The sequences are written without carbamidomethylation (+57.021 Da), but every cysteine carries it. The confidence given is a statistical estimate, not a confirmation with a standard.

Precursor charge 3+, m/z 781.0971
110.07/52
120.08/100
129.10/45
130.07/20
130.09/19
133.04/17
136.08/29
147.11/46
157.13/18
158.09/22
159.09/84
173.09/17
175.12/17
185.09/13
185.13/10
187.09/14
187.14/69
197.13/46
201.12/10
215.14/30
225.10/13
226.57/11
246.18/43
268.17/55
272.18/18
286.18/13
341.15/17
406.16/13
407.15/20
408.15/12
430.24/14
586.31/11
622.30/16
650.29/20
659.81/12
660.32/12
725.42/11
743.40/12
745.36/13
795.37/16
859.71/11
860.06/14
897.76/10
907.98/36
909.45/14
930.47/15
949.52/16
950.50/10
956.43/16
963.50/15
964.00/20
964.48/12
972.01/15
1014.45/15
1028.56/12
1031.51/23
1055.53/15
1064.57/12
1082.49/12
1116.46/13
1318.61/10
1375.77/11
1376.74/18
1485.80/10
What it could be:
1) LTALQSELSSSTNHLLLTADVK: 90%
Mods: none; Chemical formula: C101H173N27O36; Calculated monoisotopic mass: 2340.2537 Da; Error: +6.7 ppm; Explained intensity: 39%; Backbone bonds with an ion: 8 of 21; Taxon: Arabidopsis thaliana; Precursor neutral mass: 2340.269 Da; Residues whose order the peaks leave open: L1-T2, S6-E7, S9-D20
Identified fragments: 110.07: imm H, 129.10: y1-H2O, 130.09: y1-NH3, 147.11: y1, 187.14: a2, 197.13: b2-H2O, 215.14: b2, 246.18: y2, 268.17: b3-H2O, 286.18: b3, 743.40: b7, 907.98: y17 2+, 963.50: y18-NH3 2+, 964.00: y18-NH3 2+ iso1, 972.01: y18 2+, 1028.56: y19 2+, 1485.80: y14
Likely also present: EEATHNLLFATCFNTWGGM(ox)K, charge 3, m/z 781.69; its peaks: 795.37: b7, 956.43: y8, 1055.53: b9, 1116.46: y9

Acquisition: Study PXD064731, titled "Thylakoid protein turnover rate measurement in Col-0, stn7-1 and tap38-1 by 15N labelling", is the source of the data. Origin (species): Arabidopsis thaliana. Sample details: strain: Col-0; genotype: wild type; treatment: 15N metabolic labelling. The sample was digested using trypsin. Precursors were fragmented using HCD; instrument: Orbitrap Exploris 240.